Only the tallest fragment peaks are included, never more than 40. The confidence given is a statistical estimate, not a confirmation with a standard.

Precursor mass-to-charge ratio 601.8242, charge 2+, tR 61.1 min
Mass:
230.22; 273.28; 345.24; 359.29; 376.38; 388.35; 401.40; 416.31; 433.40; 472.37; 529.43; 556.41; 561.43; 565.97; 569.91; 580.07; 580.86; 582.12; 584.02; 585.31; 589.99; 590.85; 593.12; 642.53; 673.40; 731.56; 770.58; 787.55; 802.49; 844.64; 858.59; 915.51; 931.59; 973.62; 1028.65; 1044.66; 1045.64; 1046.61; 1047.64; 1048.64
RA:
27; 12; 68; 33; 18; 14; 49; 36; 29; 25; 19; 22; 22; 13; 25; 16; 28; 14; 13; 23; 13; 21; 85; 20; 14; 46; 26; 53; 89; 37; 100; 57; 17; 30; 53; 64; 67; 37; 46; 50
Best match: (+229.16)-DAPC(+57.02)ELLR
Match probability: 99%
Elemental formula: C48[13C]4H88N13[15N]O16S | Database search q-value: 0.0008 | From protein: Erythroid differentiation-related factor 1 (EDRF1, Q3B7T1) | Residues: 1071-1078 | Species: Homo sapiens | Residues the ladder does not order: P3-C4
Ion assignments:
b1	345.24
a2	388.35
y3	401.40
b2	416.31
precursor-H2O(2+)	593.12
b4	673.40
y6-NH3	770.58
y6	787.55
b5	802.49
y7	858.59
b6	915.51
b7	1028.65

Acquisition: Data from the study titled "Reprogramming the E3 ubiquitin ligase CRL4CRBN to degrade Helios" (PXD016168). Source species: Homo sapiens. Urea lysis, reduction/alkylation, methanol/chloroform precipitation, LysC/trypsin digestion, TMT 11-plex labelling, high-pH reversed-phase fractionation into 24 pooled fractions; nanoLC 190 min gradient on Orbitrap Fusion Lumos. Conditions of this sample: run type: fraction series; strain: Jurkat; material: cells; health: T-cell acute lymphoblastic leukemia cell line; time: 4 hours; tmt channels: vehicle (DMSO) x3, ALV1 1 µM, ALV2 1 µM; fraction: 13. Peptides were produced with trypsin as the protease. The instrument in this experiment was Orbitrap Fusion Lumos; ions were fragmented by CID. Fragment m/z values are accurate only to about 0.5.